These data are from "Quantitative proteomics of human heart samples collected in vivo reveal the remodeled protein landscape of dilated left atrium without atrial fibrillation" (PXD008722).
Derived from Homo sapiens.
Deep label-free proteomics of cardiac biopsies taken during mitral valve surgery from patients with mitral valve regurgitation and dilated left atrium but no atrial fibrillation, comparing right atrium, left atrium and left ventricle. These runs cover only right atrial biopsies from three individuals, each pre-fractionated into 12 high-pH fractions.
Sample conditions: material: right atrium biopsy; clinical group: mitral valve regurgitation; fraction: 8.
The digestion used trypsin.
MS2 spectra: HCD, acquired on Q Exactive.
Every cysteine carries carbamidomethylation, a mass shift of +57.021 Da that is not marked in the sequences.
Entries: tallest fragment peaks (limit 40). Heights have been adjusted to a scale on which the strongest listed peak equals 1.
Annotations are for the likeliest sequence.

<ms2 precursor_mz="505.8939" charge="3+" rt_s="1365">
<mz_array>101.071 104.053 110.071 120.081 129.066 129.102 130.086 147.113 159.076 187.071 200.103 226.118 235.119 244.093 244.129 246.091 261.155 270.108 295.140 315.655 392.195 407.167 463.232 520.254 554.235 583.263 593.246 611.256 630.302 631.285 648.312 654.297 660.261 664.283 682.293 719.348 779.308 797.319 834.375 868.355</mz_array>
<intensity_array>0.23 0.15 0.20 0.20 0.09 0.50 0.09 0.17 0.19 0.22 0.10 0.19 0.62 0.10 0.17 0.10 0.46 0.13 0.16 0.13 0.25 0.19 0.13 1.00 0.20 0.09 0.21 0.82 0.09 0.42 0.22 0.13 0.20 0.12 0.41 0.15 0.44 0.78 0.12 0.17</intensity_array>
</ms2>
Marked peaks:
147.113 y1 +K
261.155 y2 +N
392.195 y3 +M
463.232 y4 +A
520.254 y5 +G
648.312 y6 +Q
719.348 y7 +A
834.375 y8 +D
235.119 b2 +HP
407.167 b4 +GD
554.235 b5 +F
611.256 b6 +G
682.293 b7 +A
797.319 b8 +D
868.355 b9 +A
129.102 y1-H2O
130.086 y1-NH3
244.129 y2-NH3
631.285 y6-NH3
593.246 b6-H2O
664.283 b7-H2O
779.308 b8-H2O
583.263 a6
654.297 a7
129.066 int GA
159.076 int AD-CO
187.071 int AD
200.103 int AQ
244.093 int GAD
246.091 int MN
270.108 int PGD
101.071 Q immonium
104.053 M immonium
110.071 H immonium
120.081 F immonium
Peptide call: HPGDFGADAQGAMNK
How sure: confident, 99%
PTMs: none
Precursor mass error: +1.7 ppm
Bond coverage: 12 of 14
Protein match: Myoglobin (MB, P02144)
Residues: 120-134
Organism: Homo sapiens
Neutral mass: 1514.660 Da